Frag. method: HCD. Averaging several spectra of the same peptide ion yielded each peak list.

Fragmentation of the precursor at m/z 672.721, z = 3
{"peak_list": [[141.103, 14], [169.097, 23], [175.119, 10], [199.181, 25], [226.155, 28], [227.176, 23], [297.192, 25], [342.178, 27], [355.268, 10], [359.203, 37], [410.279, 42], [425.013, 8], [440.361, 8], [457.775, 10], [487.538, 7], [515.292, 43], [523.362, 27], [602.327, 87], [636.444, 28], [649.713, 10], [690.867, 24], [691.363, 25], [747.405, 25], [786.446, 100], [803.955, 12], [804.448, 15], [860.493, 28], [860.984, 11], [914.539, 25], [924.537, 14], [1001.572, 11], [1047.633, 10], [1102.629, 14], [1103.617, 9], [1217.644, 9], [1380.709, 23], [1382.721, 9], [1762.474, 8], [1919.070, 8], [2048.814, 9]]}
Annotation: 141.10 a2 | 169.10 b2 | 175.12 y1 | 199.18 internal LL-CO | 226.16 internal PK | 227.18 internal LL | 297.19 b3 | 342.18 y3-NH3 | 355.27 internal KLL | 359.20 y3 | 410.28 b4 | 457.78 b8++ | 515.29 y5 | 523.36 b5 | 602.33 y6 | 636.44 b6 | 690.87 y13++ | 691.36 y13++ M+1 | 747.41 y14++ | 786.45 y8 | 803.96 y15++ | 804.45 y15++ M+1 | 860.49 y16++ | 860.98 y16++ M+1 | 914.54 b8 | 924.54 y17++ | 1001.57 y10 | 1102.63 b10 | 1103.62 b10 M+1 | 1217.64 y12 | 1380.71 y13
Top candidate: APKLLIYDTSKLASGVPSR (prob. 99%)
Modifications: none
Theoretical neutral mass: 2015.1415 Da
Order not shown by the fragments: A1-P2, L12-A13, G15-V16, P17-S18